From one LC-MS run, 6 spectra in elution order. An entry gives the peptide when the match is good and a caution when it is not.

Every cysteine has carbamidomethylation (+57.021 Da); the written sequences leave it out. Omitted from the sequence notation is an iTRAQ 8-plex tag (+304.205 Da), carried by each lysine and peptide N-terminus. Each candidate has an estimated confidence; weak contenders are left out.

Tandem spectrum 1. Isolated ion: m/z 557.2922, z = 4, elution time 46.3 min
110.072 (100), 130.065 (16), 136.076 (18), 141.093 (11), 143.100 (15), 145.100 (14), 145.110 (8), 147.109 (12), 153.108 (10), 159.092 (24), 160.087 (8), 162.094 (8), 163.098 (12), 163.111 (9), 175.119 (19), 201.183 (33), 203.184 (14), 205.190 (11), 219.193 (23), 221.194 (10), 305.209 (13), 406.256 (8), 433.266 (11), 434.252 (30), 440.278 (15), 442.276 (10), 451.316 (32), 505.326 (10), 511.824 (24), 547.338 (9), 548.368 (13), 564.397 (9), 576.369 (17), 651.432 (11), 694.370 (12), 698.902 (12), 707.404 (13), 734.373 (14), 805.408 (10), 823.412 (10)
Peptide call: EWNALETECHSLK via the M+1 peak
Confidence: 99%
Modifications: only the fixed ones
Intensity explained: 38%
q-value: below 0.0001
Protein match: Sarcolemmal membrane-associated protein (SLMAP, Q14BN4)
Fragment ions:
110.072 100 imm. H
130.065 16 n/a
136.076 18 n/a
141.093 11 n/a
143.100 15 n/a
145.100 14 n/a
145.110 8 n/a
147.109 12 n/a
153.108 10 n/a
159.092 24 imm. W
160.087 8 n/a
162.094 8 n/a
163.098 12 n/a
163.111 9 n/a
175.119 19 n/a
201.183 33 n/a
203.184 14 n/a
205.190 11 n/a
219.193 23 n/a
221.194 10 n/a
305.209 13 cleaved tag
406.256 8 a1
433.266 11 n/a
434.252 30 b1
440.278 15 n/a
442.276 10 n/a
451.316 32 y1
505.326 10 n/a
511.824 24 n/a
547.338 9 n/a
548.368 13 n/a
564.397 9 y2
576.369 17 n/a
651.432 11 y3
694.370 12 n/a
698.902 12 n/a
707.404 13 n/a
734.373 14 b3
805.408 10 b4
823.412 10 n/a

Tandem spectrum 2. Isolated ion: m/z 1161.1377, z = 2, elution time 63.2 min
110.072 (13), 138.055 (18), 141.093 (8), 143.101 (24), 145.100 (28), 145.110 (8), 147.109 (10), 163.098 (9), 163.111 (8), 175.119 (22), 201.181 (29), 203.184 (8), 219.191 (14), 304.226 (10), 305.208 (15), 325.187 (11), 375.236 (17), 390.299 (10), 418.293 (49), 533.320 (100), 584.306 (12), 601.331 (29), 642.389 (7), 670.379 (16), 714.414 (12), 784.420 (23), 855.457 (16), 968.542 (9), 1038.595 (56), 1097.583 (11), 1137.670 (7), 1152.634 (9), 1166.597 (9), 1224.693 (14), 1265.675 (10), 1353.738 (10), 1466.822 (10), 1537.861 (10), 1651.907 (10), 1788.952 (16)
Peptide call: LDHNALESVPLNLPESLR
Confidence: 99%
Modifications: only the fixed ones
Intensity explained: 73%
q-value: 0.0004
Protein match: Mimecan (OGN, P20774)
Fragment ions:
110.072 13 imm. H
138.055 18 n/a
141.093 8 n/a
143.101 24 n/a
145.100 28 n/a
145.110 8 n/a
147.109 10 n/a
163.098 9 n/a
163.111 8 n/a
175.119 22 y1
201.181 29 n/a
203.184 8 n/a
219.191 14 n/a
304.226 10 n/a
305.208 15 n/a
325.187 11 internal-PLN
375.236 17 y3
390.299 10 a1
418.293 49 b1
533.320 100 b2
584.306 12 y5-NH3
601.331 29 y5
642.389 7 a3
670.379 16 b3
714.414 12 y6
784.420 23 b4
855.457 16 b5
968.542 9 b6
1038.595 56 y9
1097.583 11 b7
1137.670 7 y10
1152.634 9 precursor-NH3^2
1166.597 9 b8-H2O
1224.693 14 y11
1265.675 10 b9-H2O
1353.738 10 y12
1466.822 10 y13
1537.861 10 y14
1651.907 10 y15
1788.952 16 y16

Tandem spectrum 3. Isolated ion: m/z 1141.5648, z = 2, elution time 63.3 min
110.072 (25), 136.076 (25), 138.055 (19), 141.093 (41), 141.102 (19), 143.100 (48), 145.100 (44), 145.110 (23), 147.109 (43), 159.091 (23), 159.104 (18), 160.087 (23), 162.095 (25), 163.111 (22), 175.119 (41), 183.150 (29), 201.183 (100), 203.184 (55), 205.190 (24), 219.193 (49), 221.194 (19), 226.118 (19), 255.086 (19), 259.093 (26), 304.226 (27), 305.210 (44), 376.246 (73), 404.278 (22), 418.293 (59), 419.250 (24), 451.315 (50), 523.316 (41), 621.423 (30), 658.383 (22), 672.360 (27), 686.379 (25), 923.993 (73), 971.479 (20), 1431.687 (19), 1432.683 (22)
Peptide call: AFYYPEEAGLAFGGPGSSR via the M+2 peak
Confidence: 75%
Fragment ions:
110.072 25 n/a
136.076 25 imm. Y
138.055 19 n/a
141.093 41 n/a
141.102 19 n/a
143.100 48 n/a
145.100 44 n/a
145.110 23 n/a
147.109 43 n/a
159.091 23 n/a
159.104 18 n/a
160.087 23 n/a
162.095 25 n/a
163.111 22 n/a
175.119 41 y1
183.150 29 n/a
201.183 100 n/a
203.184 55 n/a
205.190 24 n/a
219.193 49 n/a
221.194 19 n/a
226.118 19 n/a
255.086 19 n/a
259.093 26 n/a
304.226 27 n/a
305.210 44 cleaved tag
376.246 73 b1
404.278 22 n/a
418.293 59 n/a
419.250 24 n/a
451.315 50 n/a
523.316 41 b2
621.423 30 n/a
658.383 22 a3
672.360 27 n/a
686.379 25 b3
923.993 73 n/a
971.479 20 n/a
1431.687 19 y15
1432.683 22 y15 13C

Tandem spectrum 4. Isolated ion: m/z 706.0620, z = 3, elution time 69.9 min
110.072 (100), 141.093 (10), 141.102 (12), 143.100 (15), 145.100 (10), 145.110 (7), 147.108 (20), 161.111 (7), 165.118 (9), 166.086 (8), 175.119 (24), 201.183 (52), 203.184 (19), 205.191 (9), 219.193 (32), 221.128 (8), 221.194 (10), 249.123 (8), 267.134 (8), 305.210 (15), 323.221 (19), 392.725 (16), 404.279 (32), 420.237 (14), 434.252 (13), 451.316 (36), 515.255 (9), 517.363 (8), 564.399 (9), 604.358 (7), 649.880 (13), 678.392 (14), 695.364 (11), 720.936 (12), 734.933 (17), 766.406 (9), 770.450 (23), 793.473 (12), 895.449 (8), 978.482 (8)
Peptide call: DALFTILHDLRPQDR via the M+2 peak
Confidence: 65%
Fragment ions:
110.072 100 imm. H
141.093 10 n/a
141.102 12 n/a
143.100 15 n/a
145.100 10 n/a
145.110 7 n/a
147.108 20 n/a
161.111 7 n/a
165.118 9 n/a
166.086 8 n/a
175.119 24 y1
201.183 52 n/a
203.184 19 n/a
205.191 9 n/a
219.193 32 n/a
221.128 8 n/a
221.194 10 n/a
249.123 8 y4-H2O^2
267.134 8 n/a
305.210 15 cleaved tag
323.221 19 n/a
392.725 16 y6^2
404.279 32 n/a
420.237 14 b1
434.252 13 n/a
451.316 36 n/a
515.255 9 y4
517.363 8 n/a
564.399 9 n/a
604.358 7 b3
649.880 13 n/a
678.392 14 n/a
695.364 11 n/a
720.936 12 n/a
734.933 17 n/a
766.406 9 n/a
770.450 23 n/a
793.473 12 n/a
895.449 8 n/a
978.482 8 n/a

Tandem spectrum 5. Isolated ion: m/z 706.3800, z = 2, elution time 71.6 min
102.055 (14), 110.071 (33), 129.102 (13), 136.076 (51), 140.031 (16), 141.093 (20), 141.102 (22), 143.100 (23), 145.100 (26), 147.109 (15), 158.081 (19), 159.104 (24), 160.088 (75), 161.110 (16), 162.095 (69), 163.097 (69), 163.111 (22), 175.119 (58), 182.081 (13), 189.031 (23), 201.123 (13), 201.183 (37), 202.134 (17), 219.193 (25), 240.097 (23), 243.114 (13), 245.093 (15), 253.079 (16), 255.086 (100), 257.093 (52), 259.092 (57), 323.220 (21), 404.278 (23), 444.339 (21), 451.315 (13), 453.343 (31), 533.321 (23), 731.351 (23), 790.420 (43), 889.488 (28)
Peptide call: VEAEGVLLDY
Confidence: 65%
Fragment ions:
102.055 14 imm. E
110.071 33 n/a
129.102 13 n/a
136.076 51 imm. Y
140.031 16 n/a
141.093 20 n/a
141.102 22 n/a
143.100 23 n/a
145.100 26 n/a
147.109 15 n/a
158.081 19 n/a
159.104 24 n/a
160.088 75 n/a
161.110 16 n/a
162.095 69 n/a
163.097 69 n/a
163.111 22 n/a
175.119 58 n/a
182.081 13 y1
189.031 23 n/a
201.123 13 n/a
201.183 37 n/a
202.134 17 n/a
219.193 25 n/a
240.097 23 n/a
243.114 13 n/a
245.093 15 n/a
253.079 16 n/a
255.086 100 n/a
257.093 52 n/a
259.092 57 n/a
323.220 21 n/a
404.278 23 b1
444.339 21 n/a
451.315 13 n/a
453.343 31 n/a
533.321 23 b2
731.351 23 n/a
790.420 43 b5
889.488 28 b6

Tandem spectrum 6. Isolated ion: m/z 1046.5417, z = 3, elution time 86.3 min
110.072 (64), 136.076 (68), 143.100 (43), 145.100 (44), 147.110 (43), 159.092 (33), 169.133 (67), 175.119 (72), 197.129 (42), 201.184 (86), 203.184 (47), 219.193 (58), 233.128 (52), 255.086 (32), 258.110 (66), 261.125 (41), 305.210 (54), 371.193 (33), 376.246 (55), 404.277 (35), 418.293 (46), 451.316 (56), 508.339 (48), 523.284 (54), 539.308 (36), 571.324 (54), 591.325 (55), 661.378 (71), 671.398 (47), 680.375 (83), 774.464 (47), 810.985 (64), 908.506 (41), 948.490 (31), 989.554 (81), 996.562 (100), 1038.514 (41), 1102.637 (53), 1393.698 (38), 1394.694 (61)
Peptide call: NLELSQIQEIVDCMYPVEYGK via the M+1 peak
Confidence: 90%
Modifications: only the fixed ones
Intensity explained: 31%
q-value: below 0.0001
Protein match: cGMP-dependent protein kinase 1 (PRKG1, Q13976)
Fragment ions:
110.072 64 n/a
136.076 68 imm. Y
143.100 43 n/a
145.100 44 n/a
147.110 43 n/a
159.092 33 n/a
169.133 67 n/a
175.119 72 n/a
197.129 42 n/a
201.184 86 n/a
203.184 47 n/a
219.193 58 n/a
233.128 52 n/a
255.086 32 n/a
258.110 66 n/a
261.125 41 n/a
305.210 54 cleaved tag
371.193 33 internal-IQE
376.246 55 n/a
404.277 35 n/a
418.293 46 n/a
451.316 56 y1
508.339 48 y2
523.284 54 n/a
539.308 36 n/a
571.324 54 n/a
591.325 55 n/a
661.378 71 b3
671.398 47 y3
680.375 83 n/a
774.464 47 b4
810.985 64 n/a
908.506 41 n/a
948.490 31 n/a
989.554 81 b6
996.562 100 y6
1038.514 41 n/a
1102.637 53 b7
1393.698 38 n/a
1394.694 61 n/a

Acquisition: Sample from Homo sapiens. Conditions of this sample: material: uterosacral ligament connective tissue. The protease here was trypsin. Tandem mass spectra were obtained on Q Exactive.